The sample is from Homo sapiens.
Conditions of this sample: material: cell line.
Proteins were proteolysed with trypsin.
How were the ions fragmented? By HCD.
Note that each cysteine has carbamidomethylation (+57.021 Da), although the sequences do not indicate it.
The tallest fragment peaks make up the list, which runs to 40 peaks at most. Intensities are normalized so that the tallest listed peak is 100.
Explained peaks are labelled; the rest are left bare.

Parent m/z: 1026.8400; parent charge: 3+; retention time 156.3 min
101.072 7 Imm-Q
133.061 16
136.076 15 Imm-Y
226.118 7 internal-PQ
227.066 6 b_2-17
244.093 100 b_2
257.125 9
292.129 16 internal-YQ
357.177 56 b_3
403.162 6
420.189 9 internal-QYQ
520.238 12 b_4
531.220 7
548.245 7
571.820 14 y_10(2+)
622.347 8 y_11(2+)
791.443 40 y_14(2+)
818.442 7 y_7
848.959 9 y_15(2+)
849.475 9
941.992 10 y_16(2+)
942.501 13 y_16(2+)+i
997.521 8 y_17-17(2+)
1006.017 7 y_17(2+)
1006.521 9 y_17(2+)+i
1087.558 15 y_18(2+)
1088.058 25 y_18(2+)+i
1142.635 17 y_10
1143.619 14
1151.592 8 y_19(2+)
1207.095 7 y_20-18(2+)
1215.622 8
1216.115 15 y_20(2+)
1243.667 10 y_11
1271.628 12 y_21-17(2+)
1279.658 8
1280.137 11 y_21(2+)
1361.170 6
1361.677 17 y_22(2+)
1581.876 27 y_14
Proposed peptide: DQLYQQ(deam)QYQWDPQLTPARPQGLFEK
Estimated probability: 0.55
Competing matches: DQLYQ(deam)QQYQWDPQLTPARPQGLFEK, probability 0.25; DQLYQQQ(deam)YQWDPQLTPARPQGLFEK, probability 0.10; DQLYQQQYQ(deam)WDPQLTPARPQGLFEK, probability 0.05
From protein: Protein FAM83H (FAM83H, Q6ZRV2)
Species: Homo sapiens
Observed mass: 3077.498 Da